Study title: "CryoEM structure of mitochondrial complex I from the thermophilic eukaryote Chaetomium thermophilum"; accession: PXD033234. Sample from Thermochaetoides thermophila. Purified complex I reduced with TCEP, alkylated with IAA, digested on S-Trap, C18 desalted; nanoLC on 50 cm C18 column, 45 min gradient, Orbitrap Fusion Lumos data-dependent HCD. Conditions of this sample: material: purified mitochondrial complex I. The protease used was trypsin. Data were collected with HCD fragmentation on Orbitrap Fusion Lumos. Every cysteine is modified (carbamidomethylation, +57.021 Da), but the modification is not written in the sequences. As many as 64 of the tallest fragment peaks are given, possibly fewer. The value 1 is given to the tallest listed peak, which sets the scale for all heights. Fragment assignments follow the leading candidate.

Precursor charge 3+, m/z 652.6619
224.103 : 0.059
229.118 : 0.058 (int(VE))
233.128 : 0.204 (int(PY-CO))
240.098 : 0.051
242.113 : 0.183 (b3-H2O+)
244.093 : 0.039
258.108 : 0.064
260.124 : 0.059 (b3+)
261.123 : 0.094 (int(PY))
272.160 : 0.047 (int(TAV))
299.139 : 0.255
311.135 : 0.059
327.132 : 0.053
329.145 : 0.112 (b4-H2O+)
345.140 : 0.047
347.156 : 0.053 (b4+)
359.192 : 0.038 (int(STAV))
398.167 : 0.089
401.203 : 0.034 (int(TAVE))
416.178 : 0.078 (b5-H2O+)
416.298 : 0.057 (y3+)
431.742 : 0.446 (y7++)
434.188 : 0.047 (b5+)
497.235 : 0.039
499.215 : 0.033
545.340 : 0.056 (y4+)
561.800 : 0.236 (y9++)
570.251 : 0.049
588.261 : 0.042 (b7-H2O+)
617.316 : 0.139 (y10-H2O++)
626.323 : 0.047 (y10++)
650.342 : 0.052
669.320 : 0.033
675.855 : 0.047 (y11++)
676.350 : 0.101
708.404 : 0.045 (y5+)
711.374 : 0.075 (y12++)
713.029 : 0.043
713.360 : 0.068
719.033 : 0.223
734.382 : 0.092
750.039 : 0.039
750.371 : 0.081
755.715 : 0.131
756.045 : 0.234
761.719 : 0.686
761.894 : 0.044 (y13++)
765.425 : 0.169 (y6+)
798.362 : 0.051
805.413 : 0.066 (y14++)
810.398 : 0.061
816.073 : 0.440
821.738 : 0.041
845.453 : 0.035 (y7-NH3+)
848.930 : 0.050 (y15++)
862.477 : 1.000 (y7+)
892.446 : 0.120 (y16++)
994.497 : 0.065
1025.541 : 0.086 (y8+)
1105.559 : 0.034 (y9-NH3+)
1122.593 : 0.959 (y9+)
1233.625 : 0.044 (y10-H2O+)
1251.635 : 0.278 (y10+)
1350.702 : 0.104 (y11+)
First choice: ATSSSTAVEPYPGYELRK [confident, 99%]
Theoretical neutral mass: 1954.9636 Da | Precursor mass error: +0.1 ppm | Matched intensity: 61% | Bonds covered: 14 of 17 | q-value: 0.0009 | Protein match: NADH-ubiquinone oxidoreductase-like protein (CTHT_0046020, G0S9I6) | Position in protein: 42-59 | Protein's organism: Chaetomium thermophilum | Precursor neutral mass: 1954.964 Da